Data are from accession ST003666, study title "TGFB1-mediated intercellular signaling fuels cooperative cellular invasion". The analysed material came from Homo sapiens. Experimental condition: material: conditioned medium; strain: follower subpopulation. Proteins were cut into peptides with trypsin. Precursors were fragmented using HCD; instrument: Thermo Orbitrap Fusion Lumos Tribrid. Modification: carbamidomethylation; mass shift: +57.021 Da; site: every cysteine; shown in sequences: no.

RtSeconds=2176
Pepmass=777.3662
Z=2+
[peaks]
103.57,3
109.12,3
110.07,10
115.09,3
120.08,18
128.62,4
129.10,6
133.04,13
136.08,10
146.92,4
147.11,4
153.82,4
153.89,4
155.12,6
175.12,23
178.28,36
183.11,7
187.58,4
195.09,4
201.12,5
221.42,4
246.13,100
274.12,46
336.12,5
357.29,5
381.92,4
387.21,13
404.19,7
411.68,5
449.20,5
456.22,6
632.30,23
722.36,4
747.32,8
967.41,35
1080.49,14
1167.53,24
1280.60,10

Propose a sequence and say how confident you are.
* CLISLGYDVENDR (confidence 99%)

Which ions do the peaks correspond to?
mz,ion
246.13,a2+
274.12,b2+
967.41,y8+
1167.53,y10+
632.30,y5+
175.12,y1+
1080.49,y9+
387.21,b3+
133.04,a1+
136.08,imm. Y
1280.60,y11+
183.11,IS-H2O internal
404.19,y3+
456.22,b4-H2O+
201.12,IS internal
336.12,GYD internal